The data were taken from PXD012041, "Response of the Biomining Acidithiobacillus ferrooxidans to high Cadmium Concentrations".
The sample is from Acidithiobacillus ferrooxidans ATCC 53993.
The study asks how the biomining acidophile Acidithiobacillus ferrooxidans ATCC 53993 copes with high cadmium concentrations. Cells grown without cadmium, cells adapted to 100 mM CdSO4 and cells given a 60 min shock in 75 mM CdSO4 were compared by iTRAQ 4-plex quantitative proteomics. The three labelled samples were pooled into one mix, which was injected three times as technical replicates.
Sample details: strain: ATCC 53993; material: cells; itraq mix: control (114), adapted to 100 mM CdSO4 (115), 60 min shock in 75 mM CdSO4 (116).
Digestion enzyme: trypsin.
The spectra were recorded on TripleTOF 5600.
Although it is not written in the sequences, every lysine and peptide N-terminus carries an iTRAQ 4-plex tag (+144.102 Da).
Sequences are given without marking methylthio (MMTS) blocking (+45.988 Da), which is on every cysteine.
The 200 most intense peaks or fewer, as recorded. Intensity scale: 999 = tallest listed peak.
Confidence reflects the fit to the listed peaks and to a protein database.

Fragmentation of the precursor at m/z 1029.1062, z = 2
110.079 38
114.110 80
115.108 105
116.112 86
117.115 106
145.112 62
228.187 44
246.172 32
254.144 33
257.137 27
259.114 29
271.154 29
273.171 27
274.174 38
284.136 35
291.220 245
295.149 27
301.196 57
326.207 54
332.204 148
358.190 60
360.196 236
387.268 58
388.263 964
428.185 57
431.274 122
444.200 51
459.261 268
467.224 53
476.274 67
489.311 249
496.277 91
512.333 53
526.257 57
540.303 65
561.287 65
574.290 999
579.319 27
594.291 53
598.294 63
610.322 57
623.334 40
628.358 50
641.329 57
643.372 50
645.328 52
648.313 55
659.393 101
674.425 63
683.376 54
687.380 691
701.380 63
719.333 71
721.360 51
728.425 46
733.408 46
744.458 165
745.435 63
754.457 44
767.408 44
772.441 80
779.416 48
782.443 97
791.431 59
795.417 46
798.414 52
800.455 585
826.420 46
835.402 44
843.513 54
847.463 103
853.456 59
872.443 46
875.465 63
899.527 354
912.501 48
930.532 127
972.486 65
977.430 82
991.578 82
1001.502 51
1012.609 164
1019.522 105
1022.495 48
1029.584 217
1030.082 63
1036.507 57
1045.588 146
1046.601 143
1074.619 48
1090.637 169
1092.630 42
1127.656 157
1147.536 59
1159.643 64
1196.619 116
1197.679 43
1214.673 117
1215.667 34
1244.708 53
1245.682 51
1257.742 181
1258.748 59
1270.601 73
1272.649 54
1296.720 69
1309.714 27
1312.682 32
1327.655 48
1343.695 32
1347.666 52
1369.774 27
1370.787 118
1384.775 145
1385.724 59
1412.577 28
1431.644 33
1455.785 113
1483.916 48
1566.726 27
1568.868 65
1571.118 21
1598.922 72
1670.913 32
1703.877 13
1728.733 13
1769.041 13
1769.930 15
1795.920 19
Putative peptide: SGAVDLIVIDSVAALTPK
Assignment confidence: near certain, 99%
Mods: only the fixed ones
Formula: C87[13C]6H161N21[15N]2O28
Mass error: -2.2 ppm
Share of listed intensity explained: 54%
Backbone bonds with an ion: 16 of 17
Identified fragments:
574.290	b5
388.263	y2
687.380	b6
800.455	b7
899.527	b8
459.261	b4
489.311	y3
291.220	y1
360.196	b3
1257.742	y11
744.458	y6
1012.609	b9
1127.656	b10
332.204	a3
1045.588	y9
1384.775	b13
1214.673	b11
1455.785	b14
117.115	reporter ion
115.108	reporter ion
782.443	b7-H2O
116.112	reporter ion
114.110	reporter ion
1598.922	y14
1568.868	b15
1258.748	y11 13C
1483.916	y13
1215.667	b11 13C
271.154	b2-H2O
1769.041	y16